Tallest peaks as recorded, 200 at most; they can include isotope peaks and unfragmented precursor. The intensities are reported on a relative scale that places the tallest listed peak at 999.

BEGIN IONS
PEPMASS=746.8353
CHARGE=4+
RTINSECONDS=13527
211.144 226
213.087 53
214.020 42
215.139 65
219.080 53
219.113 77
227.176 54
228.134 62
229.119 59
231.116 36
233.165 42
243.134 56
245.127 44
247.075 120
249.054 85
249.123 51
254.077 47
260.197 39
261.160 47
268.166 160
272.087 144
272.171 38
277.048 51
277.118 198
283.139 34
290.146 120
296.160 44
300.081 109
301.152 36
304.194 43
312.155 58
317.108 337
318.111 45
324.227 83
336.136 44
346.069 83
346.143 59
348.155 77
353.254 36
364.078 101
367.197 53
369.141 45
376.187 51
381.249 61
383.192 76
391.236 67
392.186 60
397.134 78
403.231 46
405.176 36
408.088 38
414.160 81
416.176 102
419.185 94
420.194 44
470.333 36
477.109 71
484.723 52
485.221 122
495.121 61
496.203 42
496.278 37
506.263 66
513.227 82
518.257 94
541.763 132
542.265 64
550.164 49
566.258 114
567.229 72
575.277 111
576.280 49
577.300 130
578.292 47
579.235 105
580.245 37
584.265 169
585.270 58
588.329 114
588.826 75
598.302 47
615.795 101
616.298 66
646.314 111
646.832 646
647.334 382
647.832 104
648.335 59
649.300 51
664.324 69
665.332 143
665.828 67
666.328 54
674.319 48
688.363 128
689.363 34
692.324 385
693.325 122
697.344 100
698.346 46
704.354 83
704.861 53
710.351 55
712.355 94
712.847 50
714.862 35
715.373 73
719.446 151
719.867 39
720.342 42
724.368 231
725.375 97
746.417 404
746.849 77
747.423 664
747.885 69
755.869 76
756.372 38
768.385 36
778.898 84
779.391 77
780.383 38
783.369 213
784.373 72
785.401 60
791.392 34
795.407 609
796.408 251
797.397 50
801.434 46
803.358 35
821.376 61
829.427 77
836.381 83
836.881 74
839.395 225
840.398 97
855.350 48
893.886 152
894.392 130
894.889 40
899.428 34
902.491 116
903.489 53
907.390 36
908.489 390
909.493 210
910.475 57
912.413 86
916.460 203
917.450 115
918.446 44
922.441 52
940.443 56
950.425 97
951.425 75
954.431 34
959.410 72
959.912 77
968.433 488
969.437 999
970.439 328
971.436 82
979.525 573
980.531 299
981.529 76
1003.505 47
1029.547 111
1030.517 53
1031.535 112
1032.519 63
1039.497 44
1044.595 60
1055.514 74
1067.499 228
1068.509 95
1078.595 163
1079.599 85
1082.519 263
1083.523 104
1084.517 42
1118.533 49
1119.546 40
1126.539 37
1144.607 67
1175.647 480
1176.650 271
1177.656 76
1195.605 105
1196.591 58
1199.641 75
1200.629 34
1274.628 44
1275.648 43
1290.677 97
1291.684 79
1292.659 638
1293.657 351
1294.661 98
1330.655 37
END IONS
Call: DGKDYIFEVMDC(+58.01)SMPLIGEHQVEDR
P(correct): 99%
Mods: carboxymethylation on C12 | Formula: C127H194N32O45S3 | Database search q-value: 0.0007 | Stretches of unproven order: D1-K3, D24-R25
Explained peaks:
211.144  int PL
219.080  int SM
227.176  int LI
228.134  int QV
229.119  int EV
231.116  int VM
233.165  int IF-CO
247.075  int MD
249.054  int C(+58.01)S
249.123  int FE-CO
261.160  int IF
277.048  int DC(+58.01)
277.118  int FE
283.139  b3-H2O+
290.146  y2+
301.152  b3+
324.227  int PLI
346.069  int DC(+58.01)S-H2O
346.143  int VMD
364.078  int DC(+58.01)S
376.187  int FEV
381.249  int PLIG
392.186  y6++
408.088  int MDC(+58.01)
416.176  b4+
419.185  y3+
420.194  b7++
484.723  b8++
485.221  y8++
495.121  int MDC(+58.01)S
518.257  y4+
541.763  y9++
542.265  y9++ iso1
579.235  b5+
598.302  y10++
646.314  y5+
646.832  y11++
647.334  y11++ iso1
647.832  y11++ iso2
648.335  y11++ iso3
664.324  a6+
674.319  b6-H2O+
692.324  b6+
693.325  b6+ iso1
712.355  y12++
755.869  y13++
756.372  y13++ iso1
783.369  y6+
784.373  y6+ iso1
821.376  b7-H2O+
836.381  y14++
836.881  y14++ iso1
839.395  b7+
840.398  b7+ iso1
893.886  y15++
894.392  y15++ iso1
894.889  y15++ iso2
912.413  y7+
940.443  a8+
950.425  b8-H2O+
951.425  b8-H2O+ iso1
959.410  y16++
959.912  y16++ iso1
968.433  b8+
969.437  y8+
970.439  y8+ iso1
971.436  y8+ iso2
1067.499  b9+
1068.509  b9+ iso1
1082.519  y9+
1083.523  y9+ iso1
1084.517  y9+ iso2
1195.605  y10+
1292.659  y11+
1293.657  y11+ iso1
1294.661  y11+ iso2

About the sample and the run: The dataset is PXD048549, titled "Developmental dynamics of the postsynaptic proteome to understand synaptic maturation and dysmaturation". Organisms in this study: Callithrix jacchus and Mus musculus. Conditions of this sample: health: normal; time: adult; extract: postsynaptic density fraction. Proteins were digested with trypsin. Acquisition details: instrument Q Exactive HF-X, fragmentation HCD.